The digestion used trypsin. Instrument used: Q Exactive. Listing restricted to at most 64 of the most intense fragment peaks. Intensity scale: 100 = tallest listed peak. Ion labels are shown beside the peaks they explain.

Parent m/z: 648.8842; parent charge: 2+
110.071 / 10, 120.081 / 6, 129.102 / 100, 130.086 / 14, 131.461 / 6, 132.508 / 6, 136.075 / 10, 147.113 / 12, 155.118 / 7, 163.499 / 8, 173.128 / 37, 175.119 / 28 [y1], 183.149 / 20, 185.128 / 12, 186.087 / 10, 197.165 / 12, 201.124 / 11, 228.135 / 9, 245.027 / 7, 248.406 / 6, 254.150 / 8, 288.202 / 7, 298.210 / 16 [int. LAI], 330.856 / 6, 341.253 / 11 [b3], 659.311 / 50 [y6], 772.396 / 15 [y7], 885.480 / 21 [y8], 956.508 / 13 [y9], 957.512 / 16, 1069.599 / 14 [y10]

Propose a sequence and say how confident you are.
1. KVLAIIPSNGER (99%)

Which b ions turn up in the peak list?
b3.

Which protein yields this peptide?
Cysteine synthase (cysK, A0A0B6AH14), residues 286 to 297.

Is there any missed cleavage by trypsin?
Missed after K1; count 1.